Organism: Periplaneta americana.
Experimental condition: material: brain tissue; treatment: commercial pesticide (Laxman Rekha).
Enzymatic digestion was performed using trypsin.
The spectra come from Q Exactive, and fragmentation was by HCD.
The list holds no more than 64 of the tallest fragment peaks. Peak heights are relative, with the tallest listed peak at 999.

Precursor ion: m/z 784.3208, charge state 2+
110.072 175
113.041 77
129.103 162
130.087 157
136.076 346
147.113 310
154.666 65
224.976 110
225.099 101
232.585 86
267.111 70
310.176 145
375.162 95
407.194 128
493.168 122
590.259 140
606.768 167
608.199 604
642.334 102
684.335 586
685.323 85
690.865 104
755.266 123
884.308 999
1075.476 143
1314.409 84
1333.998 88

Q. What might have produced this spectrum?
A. (pyro)-QDEHDFEPYNYK (0.99)

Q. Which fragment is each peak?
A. y1 at 147.113; y2 at 310.176; y5 at 684.335; y6++ at 407.194; y8 at 1075.476; y9++ at 606.768; b4 at 493.168; b5 at 608.199; b6 at 755.266; b7 at 884.308; y1-H2O at 129.103; y1-NH3 at 130.087; internal EH at 267.111; Imm-H at 110.072; Imm-Y at 136.076

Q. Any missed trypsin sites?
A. No, none.

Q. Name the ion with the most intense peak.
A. m/z 884.308: b7, the first 7 residues (QDEHDFE), charge 1+.

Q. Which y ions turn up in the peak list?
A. y1, y2, y5, y6, y8 and y9.

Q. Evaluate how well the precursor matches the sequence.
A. Calculated m/z: 784.3204; error: +0.5 ppm.